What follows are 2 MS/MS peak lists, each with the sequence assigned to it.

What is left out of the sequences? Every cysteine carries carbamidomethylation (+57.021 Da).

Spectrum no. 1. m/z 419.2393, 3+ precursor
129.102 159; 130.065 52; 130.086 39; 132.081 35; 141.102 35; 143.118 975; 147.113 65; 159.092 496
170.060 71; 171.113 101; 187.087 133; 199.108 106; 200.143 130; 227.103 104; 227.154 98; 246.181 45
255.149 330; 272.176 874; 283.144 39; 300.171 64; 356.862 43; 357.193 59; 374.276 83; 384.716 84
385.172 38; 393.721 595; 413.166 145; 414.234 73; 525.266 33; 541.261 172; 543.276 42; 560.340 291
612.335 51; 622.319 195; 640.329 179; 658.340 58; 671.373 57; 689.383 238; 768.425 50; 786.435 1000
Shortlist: {"GLWIPEGEKVK": "99%"}
Molecular formula: C59H94N14O16
Bonds covered: 8 of 10
Taxon: Homo sapiens
Order not fixed by the main ion series: G1-L2, G7-E8
Peak assignments:
129.102 159 y1-18; 130.065 52 none; 130.086 39 y1-17; 132.081 35 none; 141.102 35 none; 143.118 975 a2; 147.113 65 y1; 159.092 496 immonium W
170.060 71 none; 171.113 101 b2; 187.087 133 none; 199.108 106 int(PE-28); 200.143 130 none; 227.103 104 int(PE); 227.154 98 none; 246.181 45 y2
255.149 330 none; 272.176 874 int(LW-28); 283.144 39 none; 300.171 64 int(LW); 356.862 43 none; 357.193 59 b3; 374.276 83 y3; 384.716 84 y7-18^2+
385.172 38 none; 393.721 595 y7^2+; 413.166 145 int(PEGE); 414.234 73 int(GEKV); 525.266 33 none; 541.261 172 int(PEGEK); 543.276 42 none; 560.340 291 y5
612.335 51 none; 622.319 195 none; 640.329 179 int(PEGEKV); 658.340 58 none; 671.373 57 y6-18; 689.383 238 y6; 768.425 50 y7-18; 786.435 1000 y7

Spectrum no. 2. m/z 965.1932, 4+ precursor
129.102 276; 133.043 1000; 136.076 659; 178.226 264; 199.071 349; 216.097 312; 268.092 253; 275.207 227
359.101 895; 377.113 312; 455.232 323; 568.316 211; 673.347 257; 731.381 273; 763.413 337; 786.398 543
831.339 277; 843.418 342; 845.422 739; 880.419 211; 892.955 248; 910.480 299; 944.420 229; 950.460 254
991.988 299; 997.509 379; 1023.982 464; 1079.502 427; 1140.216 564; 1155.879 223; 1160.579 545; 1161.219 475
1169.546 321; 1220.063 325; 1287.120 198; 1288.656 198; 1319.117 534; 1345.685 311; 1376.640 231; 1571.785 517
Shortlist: {"DTCPPLM[Oxidation]LYNPTTYQM[Oxidation]DVNPEGKYSFGATCVKK": "98%"}
Molecular formula: C168H257N41O55S4
Bonds covered: 18 of 32
Taxon: Homo sapiens
Order not fixed by the main ion series: D1-C3, P4-M7, Y9-N10, P11-T12, Y14-Q15, P20-E21, G27-V31
Peak assignments:
129.102 276 y1-18; 133.043 1000 immonium C(cam); 136.076 659 immonium Y; 178.226 264 none; 199.071 349 b2-18; 216.097 312 none; 268.092 253 none; 275.207 227 y2
359.101 895 b3-18; 377.113 312 b3; 455.232 323 int(PPLM[Oxidation]); 568.316 211 int(PPLM[Oxidation]L); 673.347 257 y12^2+; 731.381 273 int(PPLM[Oxidation]LY); 763.413 337 y7; 786.398 543 y14^2+
831.339 277 b7; 843.418 342 y15^2+; 845.422 739 none; 880.419 211 b8-64; 892.955 248 y16^2+; 910.480 299 y8; 944.420 229 b8; 950.460 254 y17^2+
991.988 299 y18-64^2+; 997.509 379 y9; 1023.982 464 y18^2+; 1079.502 427 y19-17^2+; 1140.216 564 none; 1155.879 223 none; 1160.579 545 y10; 1161.219 475 y30^3+
1169.546 321 y20^2+; 1220.063 325 y21^2+; 1287.120 198 y23-64^2+; 1288.656 198 y11; 1319.117 534 y23^2+; 1345.685 311 y12; 1376.640 231 none; 1571.785 517 y14

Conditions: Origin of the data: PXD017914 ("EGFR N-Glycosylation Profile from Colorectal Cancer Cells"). The sample comes from Homo sapiens. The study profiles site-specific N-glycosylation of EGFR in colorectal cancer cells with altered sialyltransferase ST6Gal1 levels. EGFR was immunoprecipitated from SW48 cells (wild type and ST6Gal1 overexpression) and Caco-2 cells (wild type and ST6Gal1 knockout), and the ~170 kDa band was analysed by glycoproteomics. The digesting enzyme was trypsin. Fragmentation was carried out by HCD, with Orbitrap Fusion as the instrument.